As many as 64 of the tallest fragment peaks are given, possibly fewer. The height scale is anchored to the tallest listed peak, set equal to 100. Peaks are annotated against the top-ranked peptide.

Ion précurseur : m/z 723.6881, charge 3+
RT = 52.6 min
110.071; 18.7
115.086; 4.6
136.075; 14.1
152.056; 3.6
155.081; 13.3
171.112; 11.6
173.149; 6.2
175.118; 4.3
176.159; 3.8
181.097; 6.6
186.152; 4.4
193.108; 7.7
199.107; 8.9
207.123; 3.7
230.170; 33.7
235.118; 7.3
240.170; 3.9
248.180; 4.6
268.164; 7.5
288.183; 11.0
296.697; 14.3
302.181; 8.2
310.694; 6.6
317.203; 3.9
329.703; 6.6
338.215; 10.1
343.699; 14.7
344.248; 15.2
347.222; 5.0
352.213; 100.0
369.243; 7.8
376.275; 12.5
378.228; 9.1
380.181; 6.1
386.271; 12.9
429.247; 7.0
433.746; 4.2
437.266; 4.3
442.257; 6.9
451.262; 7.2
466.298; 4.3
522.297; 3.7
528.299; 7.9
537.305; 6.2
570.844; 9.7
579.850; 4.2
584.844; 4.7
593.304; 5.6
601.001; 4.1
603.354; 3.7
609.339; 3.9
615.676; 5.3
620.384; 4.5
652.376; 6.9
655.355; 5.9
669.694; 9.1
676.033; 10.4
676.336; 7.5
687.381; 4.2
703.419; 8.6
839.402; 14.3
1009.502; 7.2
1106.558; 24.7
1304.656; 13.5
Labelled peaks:
- 380.18: y3
- 593.30: y5
- 386.27: b1
- 620.38: b3
- 310.69: b3++
- 676.34: y6-CH4SO
- 839.40: y7-CH4SO
- 1009.50: y9-CH4SO
- 1106.56: y10-CH4SO
- 1304.66: y12-CH4SO
- 466.30: b2-NH3
- 603.35: b3-NH3
- 302.18: b3-NH3++
- 703.42: b4-H3PO4
- 352.21: b4-H3PO4++
- 451.26: b6-H3PO4++
- 528.30: b8-H3PO4++
- 584.84: b9-H3PO4++
- 268.16: internal PGI
- 110.07: H immonium
- 136.08: Y immonium
- 230.17: cleaved tag
Call: (+229.16)-RPHT(+79.97)PTPGIYM(+15.99)GRPTY
Estimated probability: 0.98
Next best: none close
Molecular formula: C91[13C]4H147N25[15N]O28PS; Calculated monoisotopic mass: 2168.0441 Da; Intensity explained: 52%; Bond coverage: 4 of 15; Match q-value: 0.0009; Source protein: Transformer-2 protein homolog beta (TRA2B, P62995); Location: 198-213; Taxon: Homo sapiens; Neutral mass: 2168.042 Da; Peptide ends: one end was not made by the enzyme

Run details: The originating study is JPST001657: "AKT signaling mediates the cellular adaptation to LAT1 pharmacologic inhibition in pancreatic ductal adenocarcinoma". The sample material stems from Homo sapiens. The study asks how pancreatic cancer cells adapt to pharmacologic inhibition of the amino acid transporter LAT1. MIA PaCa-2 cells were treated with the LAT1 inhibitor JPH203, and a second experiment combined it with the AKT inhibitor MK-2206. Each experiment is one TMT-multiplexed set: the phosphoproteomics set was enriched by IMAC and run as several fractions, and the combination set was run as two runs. Peptides were generated by digestion with trypsin. The instrument in this experiment was Q Exactive.